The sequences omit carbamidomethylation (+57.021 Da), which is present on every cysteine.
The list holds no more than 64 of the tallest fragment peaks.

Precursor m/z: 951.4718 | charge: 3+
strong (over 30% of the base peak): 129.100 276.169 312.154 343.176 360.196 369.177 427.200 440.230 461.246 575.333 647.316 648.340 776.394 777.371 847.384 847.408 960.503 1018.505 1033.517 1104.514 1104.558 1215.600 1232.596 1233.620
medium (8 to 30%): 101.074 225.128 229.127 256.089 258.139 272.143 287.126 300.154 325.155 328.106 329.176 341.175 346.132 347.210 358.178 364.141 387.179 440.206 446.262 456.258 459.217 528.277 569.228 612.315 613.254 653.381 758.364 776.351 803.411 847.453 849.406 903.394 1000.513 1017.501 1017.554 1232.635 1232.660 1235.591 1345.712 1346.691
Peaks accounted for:
y3	360.196
y4	461.246
y5	647.316
y7	847.408
y8	960.503
y9	1017.501
y10	1104.558
y11	1232.596
y12	1345.712
b2	276.169
b3	347.210
b9	1033.517
b11	1235.591
y3-NH3	343.176
y6-H2O	758.364
internal AVE	300.154
Rank 1: FKAVELDTESDGSQIQSGLAEWTGQR
Match probability: 99%
PTMs: none
Elemental formula: C122H190N34O45
Calculated mass: 2851.3624 Da
Error: +10.9 ppm
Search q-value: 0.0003
From protein: Glutaredoxin-C2 (GRXC2, Q9FNE2)
Species: Arabidopsis thaliana
Residues whose order the peaks leave open: F1-K2, V4-E9, S10-D11, G12-Q14, A20-E21, G24-R26

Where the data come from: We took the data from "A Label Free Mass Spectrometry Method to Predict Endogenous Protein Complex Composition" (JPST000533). Origin (species): Arabidopsis thaliana. The proteins were cleaved with trypsin.